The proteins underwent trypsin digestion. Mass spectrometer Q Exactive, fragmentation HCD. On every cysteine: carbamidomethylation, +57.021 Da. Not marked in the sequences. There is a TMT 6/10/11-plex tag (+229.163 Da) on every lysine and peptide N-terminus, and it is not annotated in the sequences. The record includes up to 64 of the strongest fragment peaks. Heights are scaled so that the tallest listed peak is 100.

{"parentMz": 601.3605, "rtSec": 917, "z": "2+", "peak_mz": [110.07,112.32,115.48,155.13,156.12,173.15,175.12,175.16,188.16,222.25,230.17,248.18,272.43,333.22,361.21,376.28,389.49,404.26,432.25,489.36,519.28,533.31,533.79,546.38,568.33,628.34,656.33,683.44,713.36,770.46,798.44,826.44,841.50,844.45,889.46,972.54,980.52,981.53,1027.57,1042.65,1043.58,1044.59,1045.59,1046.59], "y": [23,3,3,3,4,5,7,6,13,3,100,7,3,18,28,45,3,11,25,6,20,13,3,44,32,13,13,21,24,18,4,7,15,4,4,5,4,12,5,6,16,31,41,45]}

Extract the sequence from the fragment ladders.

Precursor m/z 601.3605 at 2+ works out to 1200.706 Da neutral mass.

y series, read from the C-terminus, beginning at water plus a proton (19.018):
y1 376.28: +357.26 = K(+229.16)
y2 489.36: +113.08 = L/I
y3 546.38: +57.02 = G
y4 683.44: +137.06 = H
y5 770.46: +87.02 = S
y6 841.50: +71.04 = A
MH+ - last y ion: 360.21 = M with the terminal +229.16

From a start of one proton (1.007), the b ions read from the N-terminal end:
b1 361.21: +360.20 = M with the terminal +229.16
b2 432.25: +71.04 = A
b3 519.28: +87.03 = S
b4 656.33: +137.05 = H
b5 713.36: +57.03 = G
b6 826.44: +113.08 = L/I
Taking water and the last b ion from MH+ leaves 357.26 = K(+229.16)

The peptide MASHGIK is the match, with a theoretical mass of 1200.705 Da. Caveat: nothing in these steps tells L from I.

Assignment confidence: confident, 99%
Peak identities: 110.07 (imm(H)), 230.17 (cleaved tag), 333.22 (a1), 361.21 (b1), 376.28 (y1), 404.26 (a2), 432.25 (b2), 489.36 (y2), 519.28 (b3), 546.38 (y3), 628.34 (a4), 656.33 (b4), 683.44 (y4), 713.36 (b5), 770.46 (y5), 826.44 (b6), 841.50 (y6)